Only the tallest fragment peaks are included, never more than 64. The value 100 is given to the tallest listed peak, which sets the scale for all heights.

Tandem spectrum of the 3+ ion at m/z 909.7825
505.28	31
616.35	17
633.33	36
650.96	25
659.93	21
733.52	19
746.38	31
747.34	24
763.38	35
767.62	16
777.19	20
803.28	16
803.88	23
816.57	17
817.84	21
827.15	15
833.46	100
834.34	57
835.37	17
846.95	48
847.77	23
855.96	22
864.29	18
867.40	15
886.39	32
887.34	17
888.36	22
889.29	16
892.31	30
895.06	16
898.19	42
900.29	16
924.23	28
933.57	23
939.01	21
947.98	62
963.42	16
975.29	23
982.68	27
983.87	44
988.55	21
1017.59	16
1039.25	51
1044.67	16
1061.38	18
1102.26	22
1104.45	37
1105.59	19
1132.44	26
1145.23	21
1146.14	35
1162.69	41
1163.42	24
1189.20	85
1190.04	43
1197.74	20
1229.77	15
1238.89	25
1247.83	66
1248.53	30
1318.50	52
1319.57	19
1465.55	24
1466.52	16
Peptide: VSSSAEEQNEASVFSASLASLQTAVSK
Conf.: 90%
Other possibilities: nothing close
Mods: none
Elemental formula: C114H187N31O46
Protein: Maintenance of Photosystem II under High light 2 C-terminal domain-containing protein (KP509_30G065600, A0A8T2R472)
Protein positions: 158-184
Neutral mass: 2726.326 Da
Peak labels: 505.28 y5; 616.35 y6-NH3; 633.33 y6; 650.96 b13-H2O(2+); 659.93 b13(2+); 733.52 b14(2+); 746.38 y7; 833.46 y8; 834.34 y8 isotope; 846.95 b17-H2O(2+); 855.96 b17(2+); 939.01 b19-H2O(2+); 947.98 b19(2+); 1017.59 y10; 1039.25 b21-H2O(2+); 1061.38 b10; 1104.45 y11; 1105.59 y11 isotope; 1132.44 b11; 1162.69 b23(2+); 1189.20 b24-H2O(2+); 1247.83 b25(2+); 1318.50 b13; 1319.57 b13 isotope; 1465.55 b14; 1466.52 b14 isotope

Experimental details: The sample material stems from Ceratopteris richardii. Conditions of this sample: run type: fraction series; material: frond extract; extract: native extract, size exclusion chromatography. The digesting enzyme was trypsin. Which instrument? Orbitrap Fusion. Fragment m/z values are accurate only to about 0.5.